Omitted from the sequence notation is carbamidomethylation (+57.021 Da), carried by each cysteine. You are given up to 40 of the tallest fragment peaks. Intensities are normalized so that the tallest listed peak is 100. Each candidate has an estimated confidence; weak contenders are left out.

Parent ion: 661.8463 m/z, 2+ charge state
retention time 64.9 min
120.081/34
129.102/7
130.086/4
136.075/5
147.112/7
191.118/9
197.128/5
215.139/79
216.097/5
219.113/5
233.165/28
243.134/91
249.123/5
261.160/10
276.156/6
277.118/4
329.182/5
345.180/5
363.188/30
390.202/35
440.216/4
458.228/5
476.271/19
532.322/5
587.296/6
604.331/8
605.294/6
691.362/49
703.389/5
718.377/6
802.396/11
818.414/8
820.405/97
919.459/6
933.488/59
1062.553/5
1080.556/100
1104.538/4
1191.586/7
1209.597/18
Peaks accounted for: y1 +K (147.112) | y2 +E (276.156) | y3 +S (363.188) | y4 +I (476.271) | y5 +Q (604.331) | y6 +S (691.362) | y7 +E (820.405) | y8 +L (933.488) | y9 +F (1080.556) | y10 +E (1209.597) | b2 +IE (243.134) | b3 +F (390.202) | y1-18 (129.102) | y1-17 (130.086) | y3-18 (345.180) | y7-18 (802.396) | y9-18 (1062.553) | y10-18 (1191.586) | a2 (215.139) | internal SQ (216.097) | internal FL-28 (233.165) | internal EF-28 (249.123) | internal FL (261.160) | internal EF (277.118) | internal SQI (329.182) | Imm-F (120.081)
Best hit: IEFLESQISEK [99%]
Chemical formula: C59H95N13O21
Protein: Uncharacterized protein (KIW84_050848, A0A9D4WKU0)
Residues: 47-57
Precursor neutral mass: 1321.678 Da
Order not fixed by the main ion series: none

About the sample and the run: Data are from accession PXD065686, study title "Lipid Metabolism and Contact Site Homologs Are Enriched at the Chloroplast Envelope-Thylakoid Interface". Source organism: Lathyrus oleraceus. Conditions of this sample: material: chloroplast membrane fraction; extract: sucrose gradient membrane fraction, in-gel tryptic digest. The proteins underwent trypsin digestion. Note that the instrument was Orbitrap Eclipse.